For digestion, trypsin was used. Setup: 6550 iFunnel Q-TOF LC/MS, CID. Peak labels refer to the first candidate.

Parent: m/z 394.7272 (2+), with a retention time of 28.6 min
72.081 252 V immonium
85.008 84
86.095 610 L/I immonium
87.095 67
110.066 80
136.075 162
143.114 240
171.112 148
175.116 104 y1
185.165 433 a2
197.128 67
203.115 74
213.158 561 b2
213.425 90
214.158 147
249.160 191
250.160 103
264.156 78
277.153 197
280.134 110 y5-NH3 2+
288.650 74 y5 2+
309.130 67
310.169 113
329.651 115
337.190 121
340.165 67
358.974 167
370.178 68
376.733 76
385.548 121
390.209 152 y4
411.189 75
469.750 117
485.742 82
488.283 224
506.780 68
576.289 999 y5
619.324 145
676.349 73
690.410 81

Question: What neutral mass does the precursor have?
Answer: In daltons, 787.440, from (m/z − 1.00728) × 2.

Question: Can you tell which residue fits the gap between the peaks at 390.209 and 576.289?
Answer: gap=186.080; residue=tryptophan (W); residue mass=186.079

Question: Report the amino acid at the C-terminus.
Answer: Arginine, symbol R.

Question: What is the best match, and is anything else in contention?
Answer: IVWAGSR
Conf.: good, 85%

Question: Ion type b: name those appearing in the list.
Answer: b2.

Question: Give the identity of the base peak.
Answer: The ion y5 accounts for m/z 576.289: the last 5 residues (WAGSR), charge 1+.

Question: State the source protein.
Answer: Acyl-coenzyme A oxidase (L484_024073, W9SEB7, Morus notabilis), residues 23 to 29 (other genes whose proteins hold it: 1).

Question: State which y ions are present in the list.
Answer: y1, y4 and y5.